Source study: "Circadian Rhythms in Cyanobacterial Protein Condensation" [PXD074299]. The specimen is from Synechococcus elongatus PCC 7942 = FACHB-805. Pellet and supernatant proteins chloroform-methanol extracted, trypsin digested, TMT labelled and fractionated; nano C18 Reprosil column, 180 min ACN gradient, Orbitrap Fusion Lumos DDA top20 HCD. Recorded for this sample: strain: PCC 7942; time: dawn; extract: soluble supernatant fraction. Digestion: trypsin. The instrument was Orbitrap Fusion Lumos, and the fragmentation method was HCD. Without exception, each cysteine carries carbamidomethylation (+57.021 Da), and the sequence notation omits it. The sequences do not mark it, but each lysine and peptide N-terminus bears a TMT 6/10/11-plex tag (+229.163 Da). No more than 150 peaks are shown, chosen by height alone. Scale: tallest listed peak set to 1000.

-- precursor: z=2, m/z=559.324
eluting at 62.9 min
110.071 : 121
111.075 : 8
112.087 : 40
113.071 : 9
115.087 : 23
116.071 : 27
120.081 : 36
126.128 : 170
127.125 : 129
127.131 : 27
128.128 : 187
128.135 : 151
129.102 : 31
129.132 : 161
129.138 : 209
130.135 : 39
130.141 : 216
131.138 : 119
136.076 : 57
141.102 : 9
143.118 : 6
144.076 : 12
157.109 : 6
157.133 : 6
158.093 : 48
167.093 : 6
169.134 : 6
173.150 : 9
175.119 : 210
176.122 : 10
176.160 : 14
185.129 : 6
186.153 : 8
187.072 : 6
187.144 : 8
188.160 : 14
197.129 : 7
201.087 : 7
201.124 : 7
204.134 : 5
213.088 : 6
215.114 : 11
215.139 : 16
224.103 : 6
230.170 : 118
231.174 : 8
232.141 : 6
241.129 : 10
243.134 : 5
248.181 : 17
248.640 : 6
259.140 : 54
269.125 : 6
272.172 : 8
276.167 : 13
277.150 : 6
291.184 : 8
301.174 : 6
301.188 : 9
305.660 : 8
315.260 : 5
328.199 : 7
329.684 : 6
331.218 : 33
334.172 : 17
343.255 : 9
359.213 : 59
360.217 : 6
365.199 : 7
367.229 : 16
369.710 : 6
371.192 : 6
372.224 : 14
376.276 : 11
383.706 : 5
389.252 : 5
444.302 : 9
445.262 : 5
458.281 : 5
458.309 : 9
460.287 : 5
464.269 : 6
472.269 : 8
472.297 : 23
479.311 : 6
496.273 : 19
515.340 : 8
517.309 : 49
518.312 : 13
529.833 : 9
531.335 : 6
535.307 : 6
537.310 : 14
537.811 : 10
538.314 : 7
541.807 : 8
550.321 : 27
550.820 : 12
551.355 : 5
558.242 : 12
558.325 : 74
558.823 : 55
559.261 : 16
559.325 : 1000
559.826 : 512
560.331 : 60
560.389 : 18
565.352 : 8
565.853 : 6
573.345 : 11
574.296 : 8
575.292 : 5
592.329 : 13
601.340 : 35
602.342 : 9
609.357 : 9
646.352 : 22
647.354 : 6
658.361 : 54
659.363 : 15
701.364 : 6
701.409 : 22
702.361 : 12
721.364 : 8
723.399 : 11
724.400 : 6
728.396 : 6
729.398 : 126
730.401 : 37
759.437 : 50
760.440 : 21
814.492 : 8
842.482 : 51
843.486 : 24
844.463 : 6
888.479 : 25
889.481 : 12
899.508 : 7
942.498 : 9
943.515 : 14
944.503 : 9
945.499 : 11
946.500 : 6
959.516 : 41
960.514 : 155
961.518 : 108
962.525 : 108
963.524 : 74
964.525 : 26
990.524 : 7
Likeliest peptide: ELEGALTR 99%
Modified residues: only the fixed ones
Chemical formula: C45[13C]4H85N12[15N]O16
Explained intensity: 72%
Bonds covered: 7 of 7
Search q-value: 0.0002
Neutral mass: 1116.633 Da
Stretches of unproven order: none
Identified fragments: imm R-17 = 112.087, reporter = 126.128, reporter = 127.125, reporter = 127.131, reporter = 128.128, reporter = 128.135, reporter = 129.132, reporter = 129.138, reporter = 130.135, reporter = 130.141, reporter = 131.138, y1-18 = 157.109, int AL-28 = 157.133, y1-17 = 158.093, y1 = 175.119, y1 isotope = 176.122, int AL = 185.129, int EG = 187.072, int LT-28 = 187.144, int LT-18 = 197.129, int LT = 215.139, tag ion = 230.170, tag ion isotope = 231.174, int LE = 243.134, y2-17 = 259.140, y2 = 276.167, a1 = 331.218, b1 = 359.213, b1 isotope = 360.217, int LEGA = 371.192, y3-17 = 372.224, y3 = 389.252, a2 = 444.302, y4 = 460.287, b2 = 472.297, y5 = 517.309, y5 isotope = 518.312, prec-18^2 = 550.321, prec-18^2 isotope = 550.820, prec^2 = 559.325, prec^2 isotope = 559.826, prec^2 2nd isotope = 560.331, a3 = 573.345, b3 = 601.340, b3 isotope = 602.342, y6 = 646.352, y6 isotope = 647.354, b4 = 658.361, b4 isotope = 659.363, a5 = 701.409, b5 = 729.398, b5 isotope = 730.401, y7 = 759.437, y7 isotope = 760.440, a6 = 814.492, b6 = 842.482, b6 isotope = 843.486